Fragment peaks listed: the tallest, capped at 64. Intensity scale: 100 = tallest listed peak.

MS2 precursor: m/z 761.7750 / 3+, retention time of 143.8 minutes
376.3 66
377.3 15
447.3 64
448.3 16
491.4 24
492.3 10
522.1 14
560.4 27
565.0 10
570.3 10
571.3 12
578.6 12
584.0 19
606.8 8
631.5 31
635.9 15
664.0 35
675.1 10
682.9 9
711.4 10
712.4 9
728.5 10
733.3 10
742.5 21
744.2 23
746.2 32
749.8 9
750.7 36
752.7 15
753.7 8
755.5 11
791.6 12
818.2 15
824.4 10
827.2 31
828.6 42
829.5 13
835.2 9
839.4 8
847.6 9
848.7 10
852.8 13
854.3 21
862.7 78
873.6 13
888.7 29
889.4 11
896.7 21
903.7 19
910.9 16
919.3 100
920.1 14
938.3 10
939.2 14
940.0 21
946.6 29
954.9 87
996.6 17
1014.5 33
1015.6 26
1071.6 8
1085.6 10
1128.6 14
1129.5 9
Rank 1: (tmt)-DLLGTVWGGPANLEAIAK(tmt) (confidence 99%)
Modified residues: a TMT 6/10/11-plex tag on the N-terminus and a TMT 6/10/11-plex tag on K18
Calculated mass: 2282.3040 Da
Share of listed intensity explained: 55%
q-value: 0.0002
Organism: Homo sapiens
Fragment annotation:
  376.3 y(1)+
  377.3 y(1)+ M+1
  447.3 y(2)+
  448.3 y(2)+ M+1
  560.4 y(3)+
  565.0 b(9)++
  578.6 y(9)++
  606.8 y(10)++
  631.5 y(4)+
  635.9 y(11)++
  728.5 y(12)++
  742.5 y(5)-H2O+
  827.2 b(14)++
  828.6 y(14)++ or b(6)+
  862.7 b(15)++
  873.6 y(6)+
  919.3 b(16)++
  954.9 b(17)++
  996.6 b(7)-H2O+
  1014.5 b(7)+
  1015.6 b(7)+ M+1
  1071.6 b(8)+
  1128.6 b(9)+
  1129.5 b(9)+ M+1

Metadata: Sample source (organism): Homo sapiens. Sample conditions: fraction: 2. The digesting enzyme was trypsin. Spectra were recorded on Orbitrap Fusion Lumos using CID fragmentation. Fragment m/z values are accurate only to about 0.5.